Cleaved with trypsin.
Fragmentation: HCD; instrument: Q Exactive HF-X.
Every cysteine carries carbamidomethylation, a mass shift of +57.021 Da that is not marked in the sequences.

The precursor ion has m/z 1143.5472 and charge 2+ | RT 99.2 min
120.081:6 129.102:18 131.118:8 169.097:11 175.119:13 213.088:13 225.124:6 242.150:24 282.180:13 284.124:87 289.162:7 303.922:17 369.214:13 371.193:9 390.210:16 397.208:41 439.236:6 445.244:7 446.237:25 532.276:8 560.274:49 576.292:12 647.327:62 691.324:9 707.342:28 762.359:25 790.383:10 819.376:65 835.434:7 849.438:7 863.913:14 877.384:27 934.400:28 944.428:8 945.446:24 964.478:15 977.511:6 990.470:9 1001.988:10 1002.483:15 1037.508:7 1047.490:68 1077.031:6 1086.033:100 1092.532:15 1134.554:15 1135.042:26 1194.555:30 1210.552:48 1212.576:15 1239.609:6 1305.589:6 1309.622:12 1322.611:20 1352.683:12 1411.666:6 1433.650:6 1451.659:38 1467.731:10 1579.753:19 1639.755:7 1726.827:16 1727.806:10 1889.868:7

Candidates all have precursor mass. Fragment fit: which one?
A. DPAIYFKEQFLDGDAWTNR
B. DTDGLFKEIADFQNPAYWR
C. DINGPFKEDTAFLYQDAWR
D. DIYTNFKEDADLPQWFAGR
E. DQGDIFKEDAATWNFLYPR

The answer is DPAIYFKEQFLDGDAWTNR, option A. In terms of matched b and y ions, the counts are 33 for A, 2 for B, 2 for C, 2 for D and 2 for E.

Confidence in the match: firm
Identified fragments:
y1	175.119
y2	289.162
y3	390.210
y4	576.292
y5	647.327
y6	762.359
y7	819.376
y8	934.400
y9	1047.490
y10	1194.555
y11	1322.611
y12	1451.659
y13	1579.753
y13++	790.383
y14	1726.827
y14++	863.913
y15	1889.868
y15++	945.446
y16++	1001.988
y17++	1037.508
y18++	1086.033
b2	213.088
b3	284.124
b4	397.208
b5	560.274
b6	707.342
b7	835.434
b8	964.478
b9	1092.532
b10	1239.609
b11	1352.683
b12	1467.731
b14	1639.755
y11-NH3	1305.589
y12-H2O	1433.650
y18-H2O++	1077.031
b17-H2O++	990.470
a4	369.214
a5	532.276
precursor-H2O++	1134.554
precursor-NH3++	1135.042
int. PA	169.097
int. PAI	282.180
int. YFK	439.236
int. PAIY	445.244
immonium F	120.081
y16++ isotope	1002.483